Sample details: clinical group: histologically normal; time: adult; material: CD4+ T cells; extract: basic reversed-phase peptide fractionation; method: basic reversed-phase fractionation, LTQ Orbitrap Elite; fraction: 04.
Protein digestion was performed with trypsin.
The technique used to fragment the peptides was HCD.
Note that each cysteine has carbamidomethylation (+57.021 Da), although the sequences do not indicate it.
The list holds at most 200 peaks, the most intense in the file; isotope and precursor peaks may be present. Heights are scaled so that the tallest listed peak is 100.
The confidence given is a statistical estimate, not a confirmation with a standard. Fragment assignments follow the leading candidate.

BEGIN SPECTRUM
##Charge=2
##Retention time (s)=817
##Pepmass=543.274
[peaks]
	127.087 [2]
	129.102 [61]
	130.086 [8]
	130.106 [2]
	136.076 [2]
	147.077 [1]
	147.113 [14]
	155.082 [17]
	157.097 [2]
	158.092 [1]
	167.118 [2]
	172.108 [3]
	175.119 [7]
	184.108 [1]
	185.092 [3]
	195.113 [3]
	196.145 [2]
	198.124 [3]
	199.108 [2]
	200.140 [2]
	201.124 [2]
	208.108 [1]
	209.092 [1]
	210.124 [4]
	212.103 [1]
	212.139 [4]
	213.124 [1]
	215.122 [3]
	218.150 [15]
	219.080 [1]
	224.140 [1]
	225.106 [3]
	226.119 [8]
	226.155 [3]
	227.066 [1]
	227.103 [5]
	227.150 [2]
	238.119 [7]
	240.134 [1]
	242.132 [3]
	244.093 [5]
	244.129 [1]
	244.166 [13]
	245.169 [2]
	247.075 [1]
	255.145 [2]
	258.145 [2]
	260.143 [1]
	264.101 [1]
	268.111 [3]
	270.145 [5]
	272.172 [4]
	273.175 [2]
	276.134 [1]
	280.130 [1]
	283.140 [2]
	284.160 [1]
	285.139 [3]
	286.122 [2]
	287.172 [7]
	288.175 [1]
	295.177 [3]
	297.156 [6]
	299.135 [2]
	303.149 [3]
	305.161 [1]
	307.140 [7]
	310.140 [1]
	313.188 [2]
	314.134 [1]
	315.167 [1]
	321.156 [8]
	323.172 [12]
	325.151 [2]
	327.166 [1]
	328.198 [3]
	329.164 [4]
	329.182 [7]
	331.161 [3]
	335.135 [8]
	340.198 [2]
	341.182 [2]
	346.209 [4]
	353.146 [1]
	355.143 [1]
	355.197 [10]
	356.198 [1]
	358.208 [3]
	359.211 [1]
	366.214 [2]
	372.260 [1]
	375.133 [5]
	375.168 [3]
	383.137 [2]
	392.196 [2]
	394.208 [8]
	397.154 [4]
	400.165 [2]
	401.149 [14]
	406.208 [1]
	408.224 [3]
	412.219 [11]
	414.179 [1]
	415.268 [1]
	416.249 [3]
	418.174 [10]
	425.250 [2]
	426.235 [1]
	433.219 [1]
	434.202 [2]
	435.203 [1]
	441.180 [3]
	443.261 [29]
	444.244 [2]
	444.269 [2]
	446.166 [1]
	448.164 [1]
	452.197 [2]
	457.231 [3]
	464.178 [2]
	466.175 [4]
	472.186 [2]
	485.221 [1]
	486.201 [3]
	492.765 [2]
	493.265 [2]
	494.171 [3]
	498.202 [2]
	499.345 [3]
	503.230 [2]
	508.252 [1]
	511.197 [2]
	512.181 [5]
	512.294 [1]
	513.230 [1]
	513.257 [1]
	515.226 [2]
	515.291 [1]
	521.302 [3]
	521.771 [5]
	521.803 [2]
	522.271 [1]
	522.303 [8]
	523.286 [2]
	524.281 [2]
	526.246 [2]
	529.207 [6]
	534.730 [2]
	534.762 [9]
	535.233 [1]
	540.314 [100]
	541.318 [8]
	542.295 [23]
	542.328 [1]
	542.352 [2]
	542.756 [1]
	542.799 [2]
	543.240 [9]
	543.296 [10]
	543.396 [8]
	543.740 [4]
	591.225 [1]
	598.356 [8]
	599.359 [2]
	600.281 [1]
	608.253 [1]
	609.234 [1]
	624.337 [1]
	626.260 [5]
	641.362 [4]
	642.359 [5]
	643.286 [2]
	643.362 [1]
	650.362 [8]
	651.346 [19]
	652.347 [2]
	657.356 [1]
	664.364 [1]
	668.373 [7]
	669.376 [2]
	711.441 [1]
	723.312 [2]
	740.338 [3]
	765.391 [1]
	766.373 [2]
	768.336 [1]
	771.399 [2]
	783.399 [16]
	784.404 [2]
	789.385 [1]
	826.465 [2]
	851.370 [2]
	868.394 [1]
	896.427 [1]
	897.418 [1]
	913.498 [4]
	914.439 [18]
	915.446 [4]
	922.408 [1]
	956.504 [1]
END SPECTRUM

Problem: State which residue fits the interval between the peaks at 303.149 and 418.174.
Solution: A residue mass of 115.027, that of aspartate (D), matches the observed gap of 115.025.

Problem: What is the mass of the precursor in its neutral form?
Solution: M = (m/z − 1.00728) × 2 = 1084.533 Da.

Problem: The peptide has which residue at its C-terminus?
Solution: Lysine, i.e. K.

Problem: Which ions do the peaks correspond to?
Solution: y1+ +K 147.113 | y2+ +A 218.150 | y3+ +Q 346.209 | y4+ +P 443.261 | y5+ +P 540.314 | y6+ +Q 668.373 | y7+ +D 783.399 | y8+ +M 914.439 | b1+ +[+43.0058]-K 172.108 | b2+ +M 303.149 | b3+ +D 418.174 | b5+ +QP 643.286 | b6+ +P 740.338 | b7+ +Q 868.394 | y1-H2O+ 129.102 | y1-NH3+ 130.086 | y2-H2O+ 200.140 | y2-NH3+ 201.124 | y3-H2O+ 328.198 | y3-NH3+ 329.182 | y4-H2O+ 425.250 | y4-NH3+ 426.235 | y5-NH3+ 523.286 | y6-NH3+ 651.346 | y7-H2O+ 765.391 | y7-NH3+ 766.373 | y8-H2O+ 896.427 | y8-NH3+ 897.418 | b2-H2O+ 285.139 | b2-NH3+ 286.122 | b3-H2O+ 400.165 | b3-NH3+ 401.149 | b4-NH3+ 529.207 | b5-NH3+ 626.260 | b6-NH3+ 723.312 | b7-NH3+ 851.370 | b8-NH3+ 922.408 | p-NH3++ 534.762 | int PP-CO 167.118 | int PP 195.113 | int QP-CO 198.124 | int MD-CO 219.080 | int QP 226.119 | int DQ 244.093 | int MD 247.075 | int PQA 297.156 | int QPP 323.172 | int MDQ 375.133 | int PPQA 394.208 | int MDQP 472.186 | y1-H2O+ isotope 130.106 | y4+ isotope 444.269 | y5+ isotope 541.318 | y6-NH3+ isotope 652.347 | y6+ isotope 669.376 | y7+ isotope 784.404 | y8+ isotope 915.446

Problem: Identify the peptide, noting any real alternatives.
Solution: [+43.0058]-KMDQPPQAK (99%)

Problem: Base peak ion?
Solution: Peak m/z 540.314 -> y5+: the last 5 residues (PPQAK), charge 1+.

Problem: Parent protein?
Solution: Heat shock 70 kDa protein 4 (HSPA4, P34932), residues 560 to 568.

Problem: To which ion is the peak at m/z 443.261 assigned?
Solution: For m/z 443.261, the assignment is y4+: the last 4 residues (PQAK), charge 1+.